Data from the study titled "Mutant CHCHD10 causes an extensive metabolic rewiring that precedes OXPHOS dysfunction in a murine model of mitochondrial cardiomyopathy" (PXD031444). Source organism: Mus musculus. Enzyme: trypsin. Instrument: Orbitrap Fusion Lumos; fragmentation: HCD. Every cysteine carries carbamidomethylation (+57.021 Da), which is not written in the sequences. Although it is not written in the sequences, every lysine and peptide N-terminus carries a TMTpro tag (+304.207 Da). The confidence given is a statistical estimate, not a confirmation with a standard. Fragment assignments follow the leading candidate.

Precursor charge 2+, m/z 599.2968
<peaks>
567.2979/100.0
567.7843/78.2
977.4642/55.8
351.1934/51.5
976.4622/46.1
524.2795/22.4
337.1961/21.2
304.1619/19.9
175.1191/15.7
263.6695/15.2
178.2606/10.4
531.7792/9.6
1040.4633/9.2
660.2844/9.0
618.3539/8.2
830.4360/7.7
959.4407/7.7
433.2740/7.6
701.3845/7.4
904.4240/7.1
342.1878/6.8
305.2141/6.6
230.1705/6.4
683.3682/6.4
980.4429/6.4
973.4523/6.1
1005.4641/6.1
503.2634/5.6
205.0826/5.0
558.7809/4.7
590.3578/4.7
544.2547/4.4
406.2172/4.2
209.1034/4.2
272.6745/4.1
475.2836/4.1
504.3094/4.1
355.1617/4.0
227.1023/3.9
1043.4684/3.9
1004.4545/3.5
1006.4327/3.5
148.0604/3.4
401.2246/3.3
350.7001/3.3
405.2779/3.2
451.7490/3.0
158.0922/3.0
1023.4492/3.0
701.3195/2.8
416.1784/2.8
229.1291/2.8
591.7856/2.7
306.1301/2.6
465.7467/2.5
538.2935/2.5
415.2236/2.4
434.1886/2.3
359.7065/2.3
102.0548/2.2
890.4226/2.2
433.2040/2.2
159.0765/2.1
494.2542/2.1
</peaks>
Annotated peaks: 175.1191 = y1 | 304.1619 = y2 | 433.2040 = y3 | 433.2740 = b1 | 504.3094 = b2 | 618.3539 = b3 | 158.0922 = y1-NH3 | 416.1784 = y3-NH3 | 701.3195 = y6-CH4SO | 830.4360 = b5-CH4SO | 1005.4641 = b6-H2O | 405.2779 = a1 | 590.3578 = a3 | 567.2979 = prec-CH4SO^2 | 102.0548 = E immonium | 305.2141 = tag ion
Leading candidate: QANM(ox)EER
Assignment confidence: 90%
PTMs: oxidation on M4
Calculated mass: 1196.5780 Da
Error: +0.9 ppm
Matched intensity: 29%
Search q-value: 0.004
Protein: Gelsolin (Gsn, P13020)
Position in protein: 347-353
Neutral mass: 1196.579 Da
Stretches of unproven order: none